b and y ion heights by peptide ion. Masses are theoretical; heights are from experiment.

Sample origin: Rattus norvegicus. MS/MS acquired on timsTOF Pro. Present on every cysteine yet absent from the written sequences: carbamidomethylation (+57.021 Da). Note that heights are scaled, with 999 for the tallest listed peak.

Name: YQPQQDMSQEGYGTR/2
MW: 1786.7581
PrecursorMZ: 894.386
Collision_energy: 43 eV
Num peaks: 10
292.129 999 b2
333.188 670 y3
553.273 828 y5
645.299 305 b5
682.315 268 y6
760.326 926 b6
810.374 792 y7
897.406 110 y8
1143.474 451 y10
1496.643 573 y13

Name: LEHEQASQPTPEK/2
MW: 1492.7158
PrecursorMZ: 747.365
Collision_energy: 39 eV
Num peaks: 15
243.134 385 b2
373.208 899 y3
380.193 354 b3
509.235 329 b4
571.309 999 y5
637.294 329 b5
708.331 385 b6
786.399 62 y7
795.363 223 b7
857.436 223 y8
923.422 267 b8
985.495 472 y9
1114.537 348 y10
1121.522 217 b10
1251.596 490 y11

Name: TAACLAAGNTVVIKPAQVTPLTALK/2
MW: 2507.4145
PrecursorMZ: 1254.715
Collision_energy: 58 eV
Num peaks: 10
588.281 874 b6
642.419 999 y6
659.318 762 b7
830.383 112 b9
931.430 562 b10
1129.567 275 b12
1138.683 462 y11
1242.651 125 b13
1266.778 937 y12
1379.862 974 y13

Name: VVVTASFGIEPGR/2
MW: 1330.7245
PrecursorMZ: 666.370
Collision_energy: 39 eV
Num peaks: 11
298.213 333 b3
329.193 413 y3
399.260 376 b4
458.236 598 y4
571.320 542 y5
628.341 999 y6
775.410 796 y7
862.442 579 y8
933.479 327 y9
1034.526 592 y10
1133.595 537 y11

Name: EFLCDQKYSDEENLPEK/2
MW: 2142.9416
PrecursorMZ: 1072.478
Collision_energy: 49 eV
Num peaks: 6
373.208 641 y3
600.335 716 y5
665.260 597 b5
858.420 999 y7
1223.543 731 y10
1351.638 522 y11

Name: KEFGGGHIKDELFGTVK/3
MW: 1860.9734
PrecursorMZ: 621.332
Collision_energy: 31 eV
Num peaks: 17
404.250 241 y4
413.714 321 b8²⁺
477.761 999 b9²⁺
535.275 396 b10²⁺
551.319 368 y5
575.329 735 y10²⁺
576.278 241 b6
664.403 459 y6
713.337 190 b7
729.391 379 y14²⁺
729.872 425 b13²⁺
793.445 402 y7
802.925 321 y15²⁺
808.907 276 b15²⁺
826.421 368 b8
867.446 763 y16²⁺
1036.567 304 y9

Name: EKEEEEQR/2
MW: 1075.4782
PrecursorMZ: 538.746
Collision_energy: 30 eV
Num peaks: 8
258.145 674 b2
303.178 258 y2
432.220 471 y3
516.230 696 b4
561.263 517 y4
690.305 943 y5
774.315 999 b6
819.348 393 y6

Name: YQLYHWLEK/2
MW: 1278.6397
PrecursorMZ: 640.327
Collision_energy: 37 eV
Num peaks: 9
292.129 523 b2
389.239 612 y3
575.319 652 y4
705.336 639 b5
712.378 693 y5
875.441 999 y6
891.415 374 b6
988.525 462 y7
1116.584 177 y8

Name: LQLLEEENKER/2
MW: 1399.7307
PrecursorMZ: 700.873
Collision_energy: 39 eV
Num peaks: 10
242.150 999 b2
355.234 643 b3
468.318 711 b4
546.299 403 y4
597.361 211 b5
675.342 720 y5
804.385 855 y6
933.427 471 y7
1046.511 509 y8
1159.595 230 y9